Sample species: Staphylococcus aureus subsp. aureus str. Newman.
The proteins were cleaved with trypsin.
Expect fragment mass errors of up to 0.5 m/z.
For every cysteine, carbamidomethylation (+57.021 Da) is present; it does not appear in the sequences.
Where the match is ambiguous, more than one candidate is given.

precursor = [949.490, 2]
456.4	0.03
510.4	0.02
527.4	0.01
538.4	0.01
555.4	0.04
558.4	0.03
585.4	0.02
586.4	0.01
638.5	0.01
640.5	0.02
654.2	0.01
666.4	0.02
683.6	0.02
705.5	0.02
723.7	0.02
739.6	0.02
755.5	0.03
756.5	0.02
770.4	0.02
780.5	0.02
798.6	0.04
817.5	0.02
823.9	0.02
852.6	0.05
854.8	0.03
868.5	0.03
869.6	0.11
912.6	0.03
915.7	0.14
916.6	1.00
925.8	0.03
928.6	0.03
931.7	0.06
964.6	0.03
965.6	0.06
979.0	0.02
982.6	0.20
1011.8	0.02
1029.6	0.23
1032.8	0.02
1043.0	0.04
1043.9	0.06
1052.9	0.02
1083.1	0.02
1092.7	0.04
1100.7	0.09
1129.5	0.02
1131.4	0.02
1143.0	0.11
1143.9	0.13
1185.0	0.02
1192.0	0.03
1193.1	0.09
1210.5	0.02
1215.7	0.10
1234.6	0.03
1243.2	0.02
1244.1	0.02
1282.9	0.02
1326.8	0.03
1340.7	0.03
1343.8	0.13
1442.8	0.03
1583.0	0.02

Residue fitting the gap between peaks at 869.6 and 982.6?
The step is 113.0; leucine or isoleucine (L/I) has residue mass 113.1 and matches it.

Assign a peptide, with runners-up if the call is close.
VINEVQDALPNFELMR[Label:13C(6)15N(4)]
Confidence: 0.99

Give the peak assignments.
y7 = 916.6, y8 = 1029.6, b9 = 982.6, y11 = 1343.8, b8 = 869.6, y10 = 1215.7, y9 = 1100.7, b9-NH3 = 965.6, b8-NH3 = 852.6, b5 = 555.4, b7 = 798.6, b9-H2O = 964.6, y12 = 1442.8, b4 = 456.4, y11-NH3 = 1326.8, b12 = 1340.7, y4 = 558.4, y5 = 705.5, b7-H2O = 780.5, b6-NH3 = 666.4, b5-NH3 = 538.4